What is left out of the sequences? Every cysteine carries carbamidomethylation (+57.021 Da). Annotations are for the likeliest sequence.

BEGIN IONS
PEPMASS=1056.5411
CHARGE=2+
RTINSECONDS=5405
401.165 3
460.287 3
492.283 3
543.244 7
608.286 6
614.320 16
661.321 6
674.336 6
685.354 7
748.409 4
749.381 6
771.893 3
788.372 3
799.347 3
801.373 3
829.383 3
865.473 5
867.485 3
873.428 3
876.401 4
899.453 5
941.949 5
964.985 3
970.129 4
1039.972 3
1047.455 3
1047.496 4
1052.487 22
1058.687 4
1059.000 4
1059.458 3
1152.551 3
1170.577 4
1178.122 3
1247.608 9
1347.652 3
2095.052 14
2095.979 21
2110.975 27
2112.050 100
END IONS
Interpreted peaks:
y5 614.320
y6 +A 685.354
y8 +DV 899.453
y11 +NSF 1247.608
b7 865.473
y14-H2O^2 771.893
b6-H2O 748.409
b6-NH3 749.381
parent 2112.050
Candidate peptides:
* QFLYTLVNSFDVAPDQVR [60%]
* another sequence or form [40%]
Neutral mass: 2111.068 Da

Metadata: The digestion used trypsin. The peptides were measured on timsTOF Pro.